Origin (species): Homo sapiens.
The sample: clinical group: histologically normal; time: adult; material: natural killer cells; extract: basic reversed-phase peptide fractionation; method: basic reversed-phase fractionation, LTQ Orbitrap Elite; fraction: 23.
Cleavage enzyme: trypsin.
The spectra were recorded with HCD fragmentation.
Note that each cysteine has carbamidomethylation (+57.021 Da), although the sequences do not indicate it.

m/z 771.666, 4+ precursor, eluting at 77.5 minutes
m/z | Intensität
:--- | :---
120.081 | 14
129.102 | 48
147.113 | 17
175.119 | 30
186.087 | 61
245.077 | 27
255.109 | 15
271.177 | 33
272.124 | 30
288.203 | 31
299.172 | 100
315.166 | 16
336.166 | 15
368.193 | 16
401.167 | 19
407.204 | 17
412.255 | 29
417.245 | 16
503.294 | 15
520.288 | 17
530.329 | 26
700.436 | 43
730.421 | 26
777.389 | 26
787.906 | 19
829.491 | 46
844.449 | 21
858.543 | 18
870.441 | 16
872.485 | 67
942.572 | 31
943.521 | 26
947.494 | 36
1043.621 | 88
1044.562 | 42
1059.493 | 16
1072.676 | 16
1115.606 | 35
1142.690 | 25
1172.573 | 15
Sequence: [+43.0058]-AAIISAEGDSKAAELIANSLATAGDGLIELR [fairly high, 90%]
Monoisotopic mass: 3082.6146 Da
Backbone bonds with an ion: 12 of 30
Protein: Prohibitin 1 (PHB1, P35232)
Organism: Homo sapiens
Neutral mass: 3082.635 Da
Matched peaks: {"y1": 175.119, "b2": 186.087, "a3": 271.177, "AAE internal": 272.124, "y2": 288.203, "b3": 299.172, "NSL internal": 315.166, "b4": 412.255, "y3": 417.245, "y4": 530.329, "y6": 700.436, "y8": 872.485, "y9": 943.521, "y10": 1044.562, "y11": 1115.606}